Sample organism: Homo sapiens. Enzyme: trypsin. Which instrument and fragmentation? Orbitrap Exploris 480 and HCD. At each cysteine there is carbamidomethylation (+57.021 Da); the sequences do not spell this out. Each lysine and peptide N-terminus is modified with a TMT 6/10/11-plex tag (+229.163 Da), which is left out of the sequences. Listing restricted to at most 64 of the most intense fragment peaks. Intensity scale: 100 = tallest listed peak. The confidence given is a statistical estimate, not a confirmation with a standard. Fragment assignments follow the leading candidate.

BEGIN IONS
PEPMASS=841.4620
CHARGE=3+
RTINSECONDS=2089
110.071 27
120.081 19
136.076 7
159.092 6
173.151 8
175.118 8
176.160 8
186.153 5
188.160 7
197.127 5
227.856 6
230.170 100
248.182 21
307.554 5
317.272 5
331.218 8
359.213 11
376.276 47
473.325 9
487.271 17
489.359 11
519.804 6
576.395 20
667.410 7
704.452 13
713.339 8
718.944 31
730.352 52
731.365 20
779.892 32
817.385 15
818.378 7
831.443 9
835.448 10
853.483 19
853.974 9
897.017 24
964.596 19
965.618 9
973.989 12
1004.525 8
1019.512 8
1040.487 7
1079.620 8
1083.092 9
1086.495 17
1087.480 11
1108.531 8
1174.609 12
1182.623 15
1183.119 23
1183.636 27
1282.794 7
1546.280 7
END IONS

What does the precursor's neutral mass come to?
In daltons, 2521.364, from (m/z − 1.00728) × 3.

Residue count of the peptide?
Its length is 16 residues.

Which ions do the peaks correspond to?
230.170 (cleaved tag) | 730.352 (b4) | 376.276 (y1) | 779.892 (b10++) | 718.944 (y8++) | 897.017 (y12++) | 576.395 (y3) | 853.483 (y11++) | 964.596 (y6) | 120.081 (immonium F) | 487.271 (b2) | 1086.495 (b8) | 817.385 (b5) | 704.452 (y4) | 973.989 (b13++) | 359.213 (b1) | 489.359 (y2) | 835.448 (prec-H2O+++) | 1079.620 (y7) | 331.218 (a1) | 713.339 (b4-NH3)

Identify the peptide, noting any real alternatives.
EQQDSPGN[+0.9840]KDFLQSLK - confident

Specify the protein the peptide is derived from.
Alpha-2-antiplasmin (SERPINF2, P08697), residues 446 to 461.